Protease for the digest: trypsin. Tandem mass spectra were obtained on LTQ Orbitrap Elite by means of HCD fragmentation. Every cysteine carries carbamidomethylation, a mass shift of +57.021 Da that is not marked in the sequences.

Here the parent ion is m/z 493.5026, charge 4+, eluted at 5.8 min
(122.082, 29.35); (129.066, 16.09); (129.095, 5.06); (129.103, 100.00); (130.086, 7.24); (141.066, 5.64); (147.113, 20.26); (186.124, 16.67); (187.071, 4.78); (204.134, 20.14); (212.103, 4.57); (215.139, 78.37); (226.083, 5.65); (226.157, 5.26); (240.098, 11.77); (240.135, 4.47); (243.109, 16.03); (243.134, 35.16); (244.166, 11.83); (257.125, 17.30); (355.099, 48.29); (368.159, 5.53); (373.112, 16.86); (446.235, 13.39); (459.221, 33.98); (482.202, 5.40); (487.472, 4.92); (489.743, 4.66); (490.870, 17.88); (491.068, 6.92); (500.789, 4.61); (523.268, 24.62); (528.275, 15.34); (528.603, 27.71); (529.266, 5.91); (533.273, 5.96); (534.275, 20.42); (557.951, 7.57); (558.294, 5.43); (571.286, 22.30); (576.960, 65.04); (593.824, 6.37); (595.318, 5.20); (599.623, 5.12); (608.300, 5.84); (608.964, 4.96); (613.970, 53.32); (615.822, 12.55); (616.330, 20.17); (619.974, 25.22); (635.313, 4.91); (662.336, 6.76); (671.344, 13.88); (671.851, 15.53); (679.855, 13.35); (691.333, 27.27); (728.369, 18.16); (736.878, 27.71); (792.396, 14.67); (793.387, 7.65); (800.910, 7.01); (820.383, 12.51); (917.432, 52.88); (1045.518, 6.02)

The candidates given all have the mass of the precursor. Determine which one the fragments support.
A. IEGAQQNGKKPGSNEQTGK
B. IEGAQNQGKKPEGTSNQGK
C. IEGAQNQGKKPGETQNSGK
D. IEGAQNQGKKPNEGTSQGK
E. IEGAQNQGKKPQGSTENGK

Pick B, IEGAQNQGKKPEGTSNQGK.

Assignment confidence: confident
Assigned peaks:
| m/z | ion |
|---|---|
| 129.066 | internal GA |
| 129.103 | y1-H2O |
| 130.086 | y1-NH3 |
| 147.113 | y1 |
| 186.124 | y2-H2O |
| 187.071 | internal EG |
| 204.134 | y2 |
| 215.139 | a2 |
| 226.157 | internal KP |
| 243.109 | internal QN |
| 243.134 | b2 |
| 257.125 | internal GAQ |
| 446.235 | y4 |
| 459.221 | y9^2 |
| 523.268 | y10^2 |
| 533.273 | y5 |
| 534.275 | y15^3 |
| 557.951 | y16^3 |
| 576.960 | y17^3 |
| 608.964 | b18^3 |
| 615.822 | y12^2 |
| 619.974 | y18^3 |
| 671.344 | y13-NH3^2 |
| 671.851 | y13-NH3^2+i |
| 679.855 | y13^2 |
| 691.333 | y7 |
| 728.369 | y14-NH3^2 |
| 736.878 | y14^2 |
| 792.396 | y15-NH3^2 |
| 800.910 | y15^2 |
| 820.383 | y8 |
| 917.432 | y9 |
| 1045.518 | y10 |